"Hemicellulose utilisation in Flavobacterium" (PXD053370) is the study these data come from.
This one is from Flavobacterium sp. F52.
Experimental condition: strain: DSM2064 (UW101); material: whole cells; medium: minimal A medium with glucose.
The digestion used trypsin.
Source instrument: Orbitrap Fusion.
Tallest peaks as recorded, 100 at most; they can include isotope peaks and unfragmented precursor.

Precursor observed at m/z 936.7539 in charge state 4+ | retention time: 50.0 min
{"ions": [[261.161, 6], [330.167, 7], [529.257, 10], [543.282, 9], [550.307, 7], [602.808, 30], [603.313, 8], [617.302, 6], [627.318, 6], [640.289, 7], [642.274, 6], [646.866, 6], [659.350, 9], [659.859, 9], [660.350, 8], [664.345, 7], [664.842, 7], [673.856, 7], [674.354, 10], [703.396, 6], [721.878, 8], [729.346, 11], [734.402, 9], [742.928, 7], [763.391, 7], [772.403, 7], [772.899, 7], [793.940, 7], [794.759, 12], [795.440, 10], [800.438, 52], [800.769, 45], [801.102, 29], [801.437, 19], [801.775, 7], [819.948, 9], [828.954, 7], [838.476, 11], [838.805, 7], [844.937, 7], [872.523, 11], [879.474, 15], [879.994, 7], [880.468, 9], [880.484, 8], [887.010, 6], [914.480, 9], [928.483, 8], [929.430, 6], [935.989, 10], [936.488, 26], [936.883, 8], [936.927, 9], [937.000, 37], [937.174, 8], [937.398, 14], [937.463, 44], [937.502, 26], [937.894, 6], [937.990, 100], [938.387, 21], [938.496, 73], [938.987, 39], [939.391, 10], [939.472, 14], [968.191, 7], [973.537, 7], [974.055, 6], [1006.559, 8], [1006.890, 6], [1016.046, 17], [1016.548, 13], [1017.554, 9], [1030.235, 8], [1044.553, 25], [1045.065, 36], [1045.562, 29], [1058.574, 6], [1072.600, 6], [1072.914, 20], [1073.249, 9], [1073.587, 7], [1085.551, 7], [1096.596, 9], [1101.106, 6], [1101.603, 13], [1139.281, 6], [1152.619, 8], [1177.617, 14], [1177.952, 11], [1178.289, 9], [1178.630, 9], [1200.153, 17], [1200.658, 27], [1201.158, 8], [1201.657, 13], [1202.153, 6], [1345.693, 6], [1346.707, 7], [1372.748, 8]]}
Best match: TLDQAEALDKFLPTIGSSVTATIALEADDEILVKR
How sure: 0.99
PTMs: none; Error: -0.4 ppm; Share of listed intensity explained: 34%; Backbone bonds with an ion: 15 of 34; Neutral mass: 3742.986 Da
Peak labels: 330.167 = b3; 529.257 = b5; 543.282 = b10²⁺; 640.289 = b6-H2O; 664.345 = b12-H2O²⁺; 664.842 = b12-H2O²⁺ 13C; 721.878 = b13²⁺; 729.346 = b7; 734.402 = y21³⁺; 742.928 = y13²⁺; 763.391 = b14-H2O²⁺; 772.403 = b14²⁺; 772.899 = b14²⁺ 13C; 800.438 = y23³⁺; 800.769 = y23³⁺ 13C; 801.102 = y23³⁺ 13C2; 801.437 = y23³⁺ 13C3; 819.948 = b15-H2O²⁺; 828.954 = b15²⁺; 872.523 = y7; 879.474 = y16²⁺; 968.191 = y27³⁺; 1016.046 = y19²⁺; 1016.548 = y19²⁺ 13C; 1044.553 = b20²⁺; 1058.574 = y9; 1072.600 = y30³⁺; 1085.551 = b10; 1101.106 = y21²⁺; 1101.603 = y21²⁺ 13C; 1200.153 = y23²⁺; 1200.658 = y23²⁺ 13C; 1201.158 = y23²⁺ 13C2; 1201.657 = y23²⁺ 13C3; 1345.693 = b12; 1346.707 = b12 13C